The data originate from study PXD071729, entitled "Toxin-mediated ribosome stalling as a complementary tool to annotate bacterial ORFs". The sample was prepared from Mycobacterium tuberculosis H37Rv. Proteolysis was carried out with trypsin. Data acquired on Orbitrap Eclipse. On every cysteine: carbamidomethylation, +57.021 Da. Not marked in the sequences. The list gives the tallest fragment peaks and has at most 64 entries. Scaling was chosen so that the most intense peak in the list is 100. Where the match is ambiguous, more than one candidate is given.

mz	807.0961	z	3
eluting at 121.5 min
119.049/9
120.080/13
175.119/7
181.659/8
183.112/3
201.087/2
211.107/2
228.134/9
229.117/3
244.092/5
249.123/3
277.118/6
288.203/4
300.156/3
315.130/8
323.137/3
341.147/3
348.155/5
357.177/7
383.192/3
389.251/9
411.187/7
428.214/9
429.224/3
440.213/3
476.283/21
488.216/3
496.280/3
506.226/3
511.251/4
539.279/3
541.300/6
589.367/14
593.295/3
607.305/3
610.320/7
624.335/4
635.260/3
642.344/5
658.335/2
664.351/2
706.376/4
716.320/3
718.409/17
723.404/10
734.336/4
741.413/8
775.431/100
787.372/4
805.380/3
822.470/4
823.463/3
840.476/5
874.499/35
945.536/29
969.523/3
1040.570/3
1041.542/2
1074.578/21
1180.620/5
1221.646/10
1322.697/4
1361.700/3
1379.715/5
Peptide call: LNEALTVVEAGTFEAVGEISTLR, 0.99
Calculated monoisotopic mass: 2418.2642 Da; Error: +0.9 ppm; Share of listed intensity explained: 82%; Cleavages seen: 21 of 22; Protein: Proteasome-associated ATPase (mpa, P9WQN5); Order not fixed by the main ion series: L1-N2
Assigned peaks: y1+ 175.119, y2+ 288.203, y3+ 389.251, y4+ 476.283, y5+ 589.367, y6+ 718.409, y7+ 775.431, y8+ 874.499, y9+ 945.536, y10+ 1074.578, y11+ 1221.646, y12+ 1322.697, y13+ 1379.715, b2+ 228.134, b3+ 357.177, b4+ 428.214, b5+ 541.300, b6+ 642.344, b7+ 741.413, b8+ 840.476, b9+ 969.523, b10+ 1040.570, y13-H2O+ 1361.700, b2-NH3+ 211.107, b4-NH3+ 411.187, b6-H2O+ 624.335, b7-H2O+ 723.404, b8-H2O+ 822.470, b8-NH3+ 823.463, b12-H2O+ 1180.620, int(EA) 201.087, int(VE) 229.117, int(NE) 244.092, int(TF) 249.123, int(FE) 277.118, int(VEA) 300.156, int(NEA) 315.130, int(FEA) 348.155, F immonium 120.080